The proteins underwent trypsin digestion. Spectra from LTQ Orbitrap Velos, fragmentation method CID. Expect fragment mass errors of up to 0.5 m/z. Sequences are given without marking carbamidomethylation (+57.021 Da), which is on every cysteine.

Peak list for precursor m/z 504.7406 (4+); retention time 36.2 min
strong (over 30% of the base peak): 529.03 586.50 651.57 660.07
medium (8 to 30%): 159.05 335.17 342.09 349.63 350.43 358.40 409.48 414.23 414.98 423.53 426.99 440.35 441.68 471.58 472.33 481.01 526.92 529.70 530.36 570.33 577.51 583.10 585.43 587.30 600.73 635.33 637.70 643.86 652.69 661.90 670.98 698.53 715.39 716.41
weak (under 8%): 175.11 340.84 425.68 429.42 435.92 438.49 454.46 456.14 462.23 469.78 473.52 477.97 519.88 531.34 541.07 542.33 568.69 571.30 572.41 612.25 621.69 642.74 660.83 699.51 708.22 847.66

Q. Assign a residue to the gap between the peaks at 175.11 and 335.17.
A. Gap of 160.06 observed, consistent with residue mass 160.03 for cysteine (C) with carbamidomethylation.

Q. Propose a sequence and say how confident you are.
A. LGRNEKFDFGHWGHCR [very high]

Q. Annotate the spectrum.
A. {"529.03": "y8++ or y4", "651.57": "b11++", "660.07": "y10++", "586.50": "y9++", "358.40": "y5++", "570.33": "b5", "715.39": "y5", "423.53": "b7++", "698.53": "b6", "481.01": "b8++", "472.33": "y3", "159.05": "immonium W", "335.17": "y2", "635.33": "y15+++", "426.99": "y6++", "583.10": "b10++", "716.41": "y5 M+1", "440.35": "y10+++", "699.51": "b6 M+1", "175.11": "y1", "473.52": "y3 M+1", "571.30": "b5 M+1"}

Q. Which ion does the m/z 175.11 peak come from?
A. The peak at m/z 175.11 is assigned to y1, which represents the last residue (R), charge 1+.

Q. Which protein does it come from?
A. Sperm-associated acrosin inhibitor (P26461), residues 74 to 89; it is shared, with other genes numbering 20.

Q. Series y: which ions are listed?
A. y1, y2, y3, y5, y6, y9, y10 and y15.